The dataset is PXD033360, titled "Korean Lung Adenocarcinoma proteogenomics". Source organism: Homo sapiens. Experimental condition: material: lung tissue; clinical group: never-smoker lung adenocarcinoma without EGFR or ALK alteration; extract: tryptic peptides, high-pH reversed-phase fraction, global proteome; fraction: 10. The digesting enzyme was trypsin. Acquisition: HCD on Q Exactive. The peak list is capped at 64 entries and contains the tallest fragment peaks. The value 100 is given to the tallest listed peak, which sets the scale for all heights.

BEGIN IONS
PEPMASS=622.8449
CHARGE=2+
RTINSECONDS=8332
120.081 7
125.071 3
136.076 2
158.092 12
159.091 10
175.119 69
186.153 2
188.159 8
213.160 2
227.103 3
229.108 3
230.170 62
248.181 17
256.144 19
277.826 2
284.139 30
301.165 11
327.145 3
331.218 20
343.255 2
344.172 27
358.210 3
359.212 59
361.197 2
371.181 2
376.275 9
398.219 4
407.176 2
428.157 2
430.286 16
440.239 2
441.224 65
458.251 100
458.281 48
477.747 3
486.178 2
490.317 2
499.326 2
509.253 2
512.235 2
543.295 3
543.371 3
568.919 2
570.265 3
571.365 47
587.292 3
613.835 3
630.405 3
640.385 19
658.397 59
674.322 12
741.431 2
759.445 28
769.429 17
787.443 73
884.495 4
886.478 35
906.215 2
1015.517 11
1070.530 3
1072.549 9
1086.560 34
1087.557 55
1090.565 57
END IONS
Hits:
1) [+229.1629]-EVLSEPWR, 99%
Modifications: a TMT 6/10/11-plex tag on the N-terminus; Formula: C54[13C]4H90N13[15N]O16; Theoretical neutral mass: 1243.6764 Da; Explained intensity: 76%; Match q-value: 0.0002; Order not fixed by the main ion series: none
Labelled peaks:
158.092: y1-17
159.091: W immonium
175.119: y1
213.160: internal VL
227.103: internal EP
230.170: tag ion
256.144: internal PW-28
284.139: internal PW
331.218: a1
344.172: y2-17
359.212: b1
361.197: y2
430.286: a2
440.239: y3-18
441.224: y3-17
458.251: y3
458.281: b2
543.371: a3
570.265: y4-17
571.365: b3
587.292: y4
613.835: precursor-18^2+
630.405: a4
640.385: b4-18
658.397: b4
674.322: y5
759.445: a5
769.429: b5-18
787.443: b5
884.495: b6
886.478: y7